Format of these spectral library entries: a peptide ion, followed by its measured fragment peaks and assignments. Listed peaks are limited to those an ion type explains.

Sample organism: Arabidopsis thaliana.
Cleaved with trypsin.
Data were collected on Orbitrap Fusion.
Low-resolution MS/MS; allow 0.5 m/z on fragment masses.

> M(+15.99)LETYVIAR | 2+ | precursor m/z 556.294
136.3 9 immonium Y
175.3 18 y1
233.3 92 a2
246.3 15 y2
261.2 38 b2
359.4 21 y3
390.4 33 b3
458.5 30 y4
621.5 30 y5
622.5 11 y5 iso1
654.4 13 b5
722.5 71 y6
723.5 29 y6 iso1
833.6 14 y7-H2O
851.6 100 y7
852.6 44 y7 iso1
964.7 19 y8
965.6 12 y8 iso1
ID confidence: 0.99